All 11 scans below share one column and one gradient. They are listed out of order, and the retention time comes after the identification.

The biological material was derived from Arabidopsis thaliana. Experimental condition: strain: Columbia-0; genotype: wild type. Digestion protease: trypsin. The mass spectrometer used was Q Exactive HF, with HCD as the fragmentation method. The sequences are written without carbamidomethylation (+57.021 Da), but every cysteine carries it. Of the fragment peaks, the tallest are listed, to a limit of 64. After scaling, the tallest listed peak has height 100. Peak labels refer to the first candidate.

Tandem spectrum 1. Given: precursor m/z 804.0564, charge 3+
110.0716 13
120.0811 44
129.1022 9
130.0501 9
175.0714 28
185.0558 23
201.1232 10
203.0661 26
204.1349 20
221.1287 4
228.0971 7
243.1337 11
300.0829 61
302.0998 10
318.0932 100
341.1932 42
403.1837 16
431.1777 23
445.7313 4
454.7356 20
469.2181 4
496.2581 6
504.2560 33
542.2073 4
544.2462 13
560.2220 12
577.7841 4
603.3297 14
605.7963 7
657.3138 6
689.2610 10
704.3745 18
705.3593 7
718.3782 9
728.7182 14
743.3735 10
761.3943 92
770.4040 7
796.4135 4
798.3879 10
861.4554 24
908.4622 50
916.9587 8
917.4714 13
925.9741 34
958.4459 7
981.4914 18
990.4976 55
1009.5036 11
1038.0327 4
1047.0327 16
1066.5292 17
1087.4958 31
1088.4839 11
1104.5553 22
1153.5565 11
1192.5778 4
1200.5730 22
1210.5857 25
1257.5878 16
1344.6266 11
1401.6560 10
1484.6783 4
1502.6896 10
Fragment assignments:
110.0716 → immonium H
120.0811 → immonium F
129.1022 → y1-H2O
175.0714 → a2
185.0558 → b2-H2O
201.1232 → internal TV
203.0661 → b2
204.1349 → y2
243.1337 → internal LE
300.0829 → b3-H2O
318.0932 → b3
341.1932 → y3
403.1837 → a4
431.1777 → b4
445.7313 → y8-H2O²⁺
454.7356 → y8²⁺
496.2581 → y9-H2O²⁺
504.2560 → y4
542.2073 → b5-H2O
544.2462 → b9²⁺
560.2220 → b5
603.3297 → y5
605.7963 → y12²⁺
689.2610 → b6
704.3745 → y6
743.3735 → y7-H2O
761.3943 → y7
798.3879 → p-NH3³⁺
861.4554 → y16²⁺
908.4622 → y8
916.9587 → y17-H2O²⁺
917.4714 → y17-NH3²⁺
925.9741 → y17²⁺
958.4459 → b8
981.4914 → y18-H2O²⁺
990.4976 → y18²⁺
1009.5036 → y9
1038.0327 → y19-H2O²⁺
1047.0327 → y19²⁺
1066.5292 → y10
1087.4958 → b9
1104.5553 → y20²⁺
1153.5565 → y11
1192.5778 → y12-H2O
1200.5730 → b10
1210.5857 → y12
1257.5878 → b11
1344.6266 → b12
1401.6560 → b13
1484.6783 → b14-H2O
1502.6896 → b14
Peptide matches:
- DSDLEELRELGSGTFGTVYHGK - 99%
RT (min): 91.3

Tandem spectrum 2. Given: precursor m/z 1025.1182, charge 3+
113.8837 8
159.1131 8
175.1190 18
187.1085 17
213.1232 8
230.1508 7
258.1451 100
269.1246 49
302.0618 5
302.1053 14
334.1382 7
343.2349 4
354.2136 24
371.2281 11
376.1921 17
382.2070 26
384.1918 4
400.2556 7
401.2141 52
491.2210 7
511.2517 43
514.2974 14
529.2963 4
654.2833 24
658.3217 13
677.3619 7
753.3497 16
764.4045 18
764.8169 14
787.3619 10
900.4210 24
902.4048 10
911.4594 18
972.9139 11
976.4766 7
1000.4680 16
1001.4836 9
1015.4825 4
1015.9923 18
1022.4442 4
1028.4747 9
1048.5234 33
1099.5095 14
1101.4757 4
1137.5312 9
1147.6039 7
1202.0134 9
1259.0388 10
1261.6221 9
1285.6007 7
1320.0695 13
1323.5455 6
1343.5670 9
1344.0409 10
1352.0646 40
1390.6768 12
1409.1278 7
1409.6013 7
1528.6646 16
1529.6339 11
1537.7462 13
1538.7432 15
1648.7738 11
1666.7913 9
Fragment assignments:
175.1190 → y1
230.1508 → a3
258.1451 → b3
343.2349 → a4
371.2281 → b4
376.1921 → y3
491.2210 → y4
654.2833 → y5
753.3497 → y6
900.4210 → y7
972.9139 → y16²⁺
1022.4442 → y17²⁺
1028.4747 → y8
1099.5095 → y9
1202.0134 → y20²⁺
1259.0388 → y21²⁺
1320.0695 → y23-CH4SO²⁺
1323.5455 → y22²⁺
1343.5670 → y11-H2O
1352.0646 → y23²⁺
Peptide matches:
- SGILGENNNMVTMHDVM(ox)DAQFVYDNSR - 85%
- SGILGENNNMVTM(ox)HDVMDAQFVYDNSR - 15%
These differ only in where the modification sits.
RT (min): 87.5

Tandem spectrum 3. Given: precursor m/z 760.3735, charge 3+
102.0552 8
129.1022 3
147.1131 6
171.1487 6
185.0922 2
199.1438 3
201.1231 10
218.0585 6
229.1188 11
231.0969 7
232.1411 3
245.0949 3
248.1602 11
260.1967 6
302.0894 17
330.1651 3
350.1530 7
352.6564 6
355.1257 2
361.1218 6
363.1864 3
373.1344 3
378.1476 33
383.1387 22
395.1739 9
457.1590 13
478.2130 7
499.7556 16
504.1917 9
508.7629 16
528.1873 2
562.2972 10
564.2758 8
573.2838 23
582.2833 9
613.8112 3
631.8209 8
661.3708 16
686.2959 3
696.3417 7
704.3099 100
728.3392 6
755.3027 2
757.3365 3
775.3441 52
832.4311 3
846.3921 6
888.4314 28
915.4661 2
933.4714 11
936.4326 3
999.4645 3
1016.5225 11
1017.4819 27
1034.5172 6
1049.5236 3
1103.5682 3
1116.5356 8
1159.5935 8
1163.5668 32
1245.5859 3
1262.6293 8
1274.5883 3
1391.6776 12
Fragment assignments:
102.0552 → immonium E
129.1022 → y1-H2O
147.1131 → y1
201.1231 → internal EV-CO
229.1188 → internal EV
231.0969 → y4-NH3²⁺
248.1602 → y2
330.1651 → internal TEV
352.6564 → y6²⁺
363.1864 → y3
457.1590 → internal PEDD
478.2130 → y4
508.7629 → b9-H2O²⁺
562.2972 → b4
573.2838 → b10-H2O²⁺
582.2833 → b10²⁺
631.8209 → b11²⁺
661.3708 → b5
686.2959 → y6-H2O
696.3417 → b12²⁺
704.3099 → y6
757.3365 → y7-H2O
775.3441 → y7
832.4311 → b7
888.4314 → y8
915.4661 → b8-H2O
933.4714 → b8
999.4645 → y9-H2O
1016.5225 → b9-H2O
1017.4819 → y9
1034.5172 → b9
1116.5356 → y10
1163.5668 → b10
1245.5859 → y11
1262.6293 → b11
1391.6776 → b12
Peptide matches:
- RYEIVNGTTEVELAPEDDTK - 99%
RT (min): 65.4

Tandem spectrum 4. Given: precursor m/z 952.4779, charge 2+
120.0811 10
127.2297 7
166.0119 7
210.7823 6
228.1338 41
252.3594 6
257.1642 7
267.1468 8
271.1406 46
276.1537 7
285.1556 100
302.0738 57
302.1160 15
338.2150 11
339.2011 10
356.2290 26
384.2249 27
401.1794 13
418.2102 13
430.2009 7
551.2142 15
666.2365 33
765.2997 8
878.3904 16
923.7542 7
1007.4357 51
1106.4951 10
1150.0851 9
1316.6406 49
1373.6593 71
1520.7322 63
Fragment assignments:
120.0811 → immonium F
228.1338 → b2
257.1642 → a3
267.1468 → b3-H2O
271.1406 → internal NGV
276.1537 → y2
285.1556 → b3
356.2290 → a4
384.2249 → b4
418.2102 → internal NGVF
551.2142 → y4
666.2365 → y5
765.2997 → y6
878.3904 → y7
1007.4357 → y8
1106.4951 → y9
1316.6406 → y11
1373.6593 → y12
1520.7322 → y13
Peptide matches:
- INGVFGPLVELVDCDEK - 99%
RT (min): 117.2

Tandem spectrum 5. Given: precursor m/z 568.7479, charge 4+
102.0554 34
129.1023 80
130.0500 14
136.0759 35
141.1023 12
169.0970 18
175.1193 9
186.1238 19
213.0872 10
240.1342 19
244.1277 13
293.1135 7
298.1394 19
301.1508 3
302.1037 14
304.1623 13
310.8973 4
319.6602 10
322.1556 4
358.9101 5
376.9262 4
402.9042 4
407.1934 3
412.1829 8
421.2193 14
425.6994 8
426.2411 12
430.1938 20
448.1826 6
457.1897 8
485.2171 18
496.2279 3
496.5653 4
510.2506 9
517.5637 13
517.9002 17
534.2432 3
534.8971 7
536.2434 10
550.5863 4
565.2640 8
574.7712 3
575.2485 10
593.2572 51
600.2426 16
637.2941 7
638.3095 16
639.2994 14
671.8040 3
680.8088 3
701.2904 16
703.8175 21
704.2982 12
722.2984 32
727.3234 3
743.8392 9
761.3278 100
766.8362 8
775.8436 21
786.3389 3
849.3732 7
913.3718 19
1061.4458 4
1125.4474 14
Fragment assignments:
102.0554 → immonium E
136.0759 → immonium Y
175.1193 → y1
244.1277 → b2
298.1394 → internal EPA
301.1508 → b3
322.1556 → y2
412.1829 → b4-H2O
421.2193 → y3-CH4SO
430.1938 → b4
448.1826 → y7-H2O²⁺
457.1897 → y7²⁺
485.2171 → y3
517.5637 → y13³⁺
517.9002 → y13³⁺ iso1
536.2434 → y4-CH4SO
565.2640 → b10-H2O²⁺
575.2485 → b5-H2O
593.2572 → b5
600.2426 → y4
637.2941 → y5-CH4SO
638.3095 → internal PAEKPD
701.2904 → y5
722.2984 → b6
727.3234 → y12²⁺
743.8392 → y13-CH4SO²⁺
766.8362 → y13-H2O²⁺
775.8436 → y13²⁺
786.3389 → b14²⁺
849.3732 → y7-CH4SO
913.3718 → y7
1125.4474 → y9
Peptide matches:
- KDGEYEPAEKPDPDTDYM(ox)R - 99%
RT (min): 36.7

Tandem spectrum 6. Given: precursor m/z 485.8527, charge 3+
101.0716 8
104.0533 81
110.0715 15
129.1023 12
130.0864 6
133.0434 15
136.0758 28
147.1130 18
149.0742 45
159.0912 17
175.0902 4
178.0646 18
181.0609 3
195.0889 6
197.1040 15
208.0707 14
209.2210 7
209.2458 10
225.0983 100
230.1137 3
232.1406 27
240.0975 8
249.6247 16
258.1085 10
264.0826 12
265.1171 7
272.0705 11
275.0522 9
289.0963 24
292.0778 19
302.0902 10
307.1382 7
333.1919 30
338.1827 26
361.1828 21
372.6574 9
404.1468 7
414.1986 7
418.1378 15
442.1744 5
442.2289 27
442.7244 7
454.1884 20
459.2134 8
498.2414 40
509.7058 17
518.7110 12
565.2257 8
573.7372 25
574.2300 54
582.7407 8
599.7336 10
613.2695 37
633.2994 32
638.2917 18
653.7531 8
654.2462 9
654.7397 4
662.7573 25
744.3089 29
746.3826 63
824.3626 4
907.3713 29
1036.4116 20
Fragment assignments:
101.0716 → immonium Q
104.0533 → immonium M
110.0715 → immonium H
133.0434 → immonium C(cam)
136.0758 → immonium Y
230.1137 → internal QE-CO
232.1406 → y2
240.0975 → internal QE-H2O
249.6247 → y4²⁺
258.1085 → internal QE
264.0826 → a2
289.0963 → internal CQ
292.0778 → b2
307.1382 → y5²⁺
361.1828 → y3
372.6574 → y6²⁺
418.1378 → internal CQE
442.1744 → y10³⁺
454.1884 → y7²⁺
498.2414 → y4
509.7058 → y8-H2O²⁺
518.7110 → y8²⁺
573.7372 → y9-H2O²⁺
574.2300 → y9-NH3²⁺
582.7407 → y9²⁺
613.2695 → y5
653.7531 → y10-H2O²⁺
654.2462 → y10-NH3²⁺
662.7573 → y10²⁺
744.3089 → y6
907.3713 → y7
1036.4116 → y8
Peptide matches:
- MCQEYMDHEGR - 99%
Likely interfering peptide: SHLGNEWK [z=2] - y1 147.1130, b2 225.0983, y2 333.1919, b3 338.1827, y5 633.2994, b6 638.2917, y6 746.3826, b7 824.3626
RT (min): 31.1

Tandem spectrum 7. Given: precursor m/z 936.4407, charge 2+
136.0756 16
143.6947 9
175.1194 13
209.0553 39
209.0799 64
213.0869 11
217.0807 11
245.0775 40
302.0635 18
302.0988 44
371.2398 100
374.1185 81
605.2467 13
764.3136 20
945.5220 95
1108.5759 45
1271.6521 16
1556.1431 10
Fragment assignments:
136.0756 → immonium Y
175.1194 → y1
213.0869 → internal DP
217.0807 → a2
245.0775 → b2
371.2398 → y3
374.1185 → b3
764.3136 → b6
945.5220 → y8
1108.5759 → y9
1271.6521 → y10
Peptide matches:
- DEEINYYPSKFDPVR - 99%
RT (min): 72.4

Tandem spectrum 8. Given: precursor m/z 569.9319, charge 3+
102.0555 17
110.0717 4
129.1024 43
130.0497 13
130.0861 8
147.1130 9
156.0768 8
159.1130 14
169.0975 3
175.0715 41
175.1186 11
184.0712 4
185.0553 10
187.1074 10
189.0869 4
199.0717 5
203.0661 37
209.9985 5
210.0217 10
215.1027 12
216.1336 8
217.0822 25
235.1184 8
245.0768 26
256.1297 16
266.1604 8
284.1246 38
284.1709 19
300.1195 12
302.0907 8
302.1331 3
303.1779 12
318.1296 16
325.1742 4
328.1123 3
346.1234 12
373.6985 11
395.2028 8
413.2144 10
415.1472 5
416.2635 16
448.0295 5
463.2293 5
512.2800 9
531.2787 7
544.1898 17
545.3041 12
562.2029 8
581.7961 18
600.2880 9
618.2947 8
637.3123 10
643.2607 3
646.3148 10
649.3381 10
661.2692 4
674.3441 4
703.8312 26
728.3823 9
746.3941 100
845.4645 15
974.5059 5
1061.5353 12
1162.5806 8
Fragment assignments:
102.0555 → immonium E
110.0717 → immonium H
129.1024 → y1-H2O
130.0861 → y1-NH3
147.1130 → y1
159.1130 → internal SV-CO
169.0975 → internal SV-H2O
175.0715 → a2
185.0553 → b2-H2O
187.1074 → internal SV
189.0869 → internal TS
199.0717 → internal SE-H2O
203.0661 → b2
215.1027 → internal VD
217.0822 → internal SE
235.1184 → internal PH
245.0768 → internal DE
266.1604 → y2-H2O
284.1246 → b3-H2O
284.1709 → y2
300.1195 → internal ETS-H2O
302.1331 → b3
318.1296 → internal ETS
325.1742 → y5²⁺
328.1123 → internal DET-H2O
346.1234 → internal DET
373.6985 → y6²⁺
395.2028 → y3-H2O
413.2144 → y3
463.2293 → internal EVPH
512.2800 → y4
531.2787 → y9²⁺
581.7961 → y10²⁺
600.2880 → internal PHVEH
637.3123 → y11-H2O²⁺
646.3148 → y11²⁺
649.3381 → y5
703.8312 → y12²⁺
728.3823 → y6-H2O
746.3941 → y6
845.4645 → y7
974.5059 → y8
1061.5353 → y9
1162.5806 → y10
Peptide matches:
- DSVDETSEVPHVEHK - 99%
RT (min): 36.0

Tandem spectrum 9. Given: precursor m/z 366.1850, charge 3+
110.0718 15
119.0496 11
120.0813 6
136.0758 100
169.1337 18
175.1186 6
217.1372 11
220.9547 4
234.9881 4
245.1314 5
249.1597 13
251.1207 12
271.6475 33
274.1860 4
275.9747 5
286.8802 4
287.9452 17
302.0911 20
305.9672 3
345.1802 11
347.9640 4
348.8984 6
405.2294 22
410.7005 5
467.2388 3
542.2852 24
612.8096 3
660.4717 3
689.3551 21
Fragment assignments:
110.0718 → immonium H
120.0813 → immonium F
136.0758 → immonium Y
175.1186 → y1
217.1372 → internal LM-CO
245.1314 → internal LM
249.1597 → a2
271.6475 → y4²⁺
274.1860 → y2
345.1802 → y5²⁺
405.2294 → y3
410.7005 → y6²⁺
467.2388 → y7²⁺
542.2852 → y4
689.3551 → y5
Peptide matches:
- YLMFHMVR - 99%
RT (min): 73.2

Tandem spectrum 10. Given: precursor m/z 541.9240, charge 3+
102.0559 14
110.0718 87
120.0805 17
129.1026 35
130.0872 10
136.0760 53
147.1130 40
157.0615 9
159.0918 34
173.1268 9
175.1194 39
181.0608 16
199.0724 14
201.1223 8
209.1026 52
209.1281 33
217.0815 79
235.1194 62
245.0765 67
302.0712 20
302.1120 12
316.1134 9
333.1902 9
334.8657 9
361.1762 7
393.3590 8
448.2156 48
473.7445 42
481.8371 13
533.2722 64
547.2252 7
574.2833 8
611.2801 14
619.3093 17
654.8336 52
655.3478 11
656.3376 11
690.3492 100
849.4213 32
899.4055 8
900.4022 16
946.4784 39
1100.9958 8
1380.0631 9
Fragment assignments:
102.0559 → immonium E
136.0760 → immonium Y
175.1194 → y1
217.0815 → a2
245.0765 → b2
316.1134 → b3
361.1762 → y3
448.2156 → y4
611.2801 → y5
619.3093 → y10²⁺
654.8336 → y11²⁺
656.3376 → b6
690.3492 → y12²⁺
900.4022 → b8
Peptide matches:
- DEAALREDLYSADR - 99%
RT (min): 61.2

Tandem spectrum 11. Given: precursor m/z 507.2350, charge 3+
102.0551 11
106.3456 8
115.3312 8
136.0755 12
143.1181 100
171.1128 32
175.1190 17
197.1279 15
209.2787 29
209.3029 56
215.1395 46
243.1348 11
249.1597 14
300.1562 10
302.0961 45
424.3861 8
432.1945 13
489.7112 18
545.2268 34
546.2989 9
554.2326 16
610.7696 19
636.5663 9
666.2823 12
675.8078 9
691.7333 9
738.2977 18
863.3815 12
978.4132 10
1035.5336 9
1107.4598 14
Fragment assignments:
102.0551 → immonium E
143.1181 → a2
171.1128 → b2
175.1190 → y1
215.1395 → internal LE-CO
243.1348 → internal LE
300.1562 → b3
432.1945 → y7²⁺
489.7112 → y8²⁺
545.2268 → y9-H2O²⁺
546.2989 → y4
554.2326 → y9²⁺
610.7696 → y10²⁺
666.2823 → y11-H2O²⁺
863.3815 → y7
978.4132 → y8
1107.4598 → y9
Peptide matches:
- GLEIEDSDDQKDR - 99%
RT (min): 37.5